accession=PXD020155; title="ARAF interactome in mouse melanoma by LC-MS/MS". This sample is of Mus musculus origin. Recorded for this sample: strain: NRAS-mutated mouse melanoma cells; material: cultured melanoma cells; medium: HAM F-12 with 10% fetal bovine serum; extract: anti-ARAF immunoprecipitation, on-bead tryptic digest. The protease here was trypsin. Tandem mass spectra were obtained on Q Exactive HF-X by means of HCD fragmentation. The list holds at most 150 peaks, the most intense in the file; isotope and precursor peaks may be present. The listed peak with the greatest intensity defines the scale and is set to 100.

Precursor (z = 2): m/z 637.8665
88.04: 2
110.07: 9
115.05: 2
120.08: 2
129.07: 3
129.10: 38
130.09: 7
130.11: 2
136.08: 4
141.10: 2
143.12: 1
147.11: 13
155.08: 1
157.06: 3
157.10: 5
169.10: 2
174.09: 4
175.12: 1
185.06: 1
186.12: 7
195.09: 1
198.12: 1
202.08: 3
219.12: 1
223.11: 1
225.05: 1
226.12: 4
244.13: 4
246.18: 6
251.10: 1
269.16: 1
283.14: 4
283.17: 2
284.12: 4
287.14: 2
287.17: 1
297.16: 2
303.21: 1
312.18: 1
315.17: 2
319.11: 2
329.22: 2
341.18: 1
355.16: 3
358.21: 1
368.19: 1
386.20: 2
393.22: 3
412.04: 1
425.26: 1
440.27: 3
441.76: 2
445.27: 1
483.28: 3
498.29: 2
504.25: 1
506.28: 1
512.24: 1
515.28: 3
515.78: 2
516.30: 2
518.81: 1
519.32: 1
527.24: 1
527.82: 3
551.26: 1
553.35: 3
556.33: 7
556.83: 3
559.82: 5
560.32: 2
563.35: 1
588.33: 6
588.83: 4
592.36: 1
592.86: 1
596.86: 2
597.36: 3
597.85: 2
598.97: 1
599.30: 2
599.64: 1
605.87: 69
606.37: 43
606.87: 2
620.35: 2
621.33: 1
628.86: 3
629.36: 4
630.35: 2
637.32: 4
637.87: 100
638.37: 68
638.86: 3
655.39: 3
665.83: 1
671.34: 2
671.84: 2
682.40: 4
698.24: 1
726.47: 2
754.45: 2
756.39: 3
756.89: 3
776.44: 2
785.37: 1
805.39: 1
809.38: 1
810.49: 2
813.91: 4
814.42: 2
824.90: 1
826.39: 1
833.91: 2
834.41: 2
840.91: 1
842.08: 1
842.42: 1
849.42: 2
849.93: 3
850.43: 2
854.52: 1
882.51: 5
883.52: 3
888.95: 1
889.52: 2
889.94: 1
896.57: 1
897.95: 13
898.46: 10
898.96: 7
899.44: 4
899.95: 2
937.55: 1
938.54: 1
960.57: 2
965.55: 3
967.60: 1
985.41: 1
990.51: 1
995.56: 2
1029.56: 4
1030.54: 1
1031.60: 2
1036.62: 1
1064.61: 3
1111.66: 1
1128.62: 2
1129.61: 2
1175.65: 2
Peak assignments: 147.11 y1; 246.18 y2; 393.22 y3; 620.35 y5; 776.44 y6; 889.52 y7; 445.27 y7++; 960.57 y8; 1031.60 y9; 516.30 y9++; 559.82 y10++; 1175.65 y11; 588.33 y11++; 157.10 b2; 244.13 b3; 315.17 b4; 386.20 b5; 655.39 b7; 754.45 b8; 882.51 b9; 441.76 b9++; 1029.56 b10; 515.28 b10++; 1128.62 b11; 130.09 y1-NH3; 329.22 y3-CH4SO; 504.25 y4-NH3; 967.60 y9-CH4SO; 527.82 y10-CH4SO++; 1111.66 y11-CH4SO; 556.33 y11-CH4SO++; 226.12 b3-H2O; 297.16 b4-H2O; 368.19 b5-H2O; 965.55 b10-CH4SO; 506.28 b10-H2O++; 1064.61 b11-CH4SO; 129.10 a2; 287.17 a4; 358.21 a5; 854.52 a9; 605.87 prec-CH4SO++; 628.86 prec-H2O++; 629.36 prec-NH3++; 637.87 prec++; 287.14 internal GSAA; 130.11 a2 isotope; 515.78 b10++ isotope; 556.83 y11-CH4SO++ isotope; 560.32 y10++ isotope; 588.83 y11++ isotope; 606.37 prec-CH4SO++ isotope; 606.87 prec-CH4SO++ 2nd isotope; 638.37 prec++ isotope; 638.86 prec++ 2nd isotope; 883.52 b9 isotope; 1129.61 b11 isotope
Likeliest peptide: VGSAALRVQM(+15.99)VK (firm, 99%)
Mods: oxidation on M10; Error: +0.6 ppm; Share of listed intensity explained: 69%; Cleavages seen: 11 of 11; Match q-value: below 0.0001; From protein: Treacle protein (Tcof1, O08784); Species: Mus musculus; Observed mass: 1273.718 Da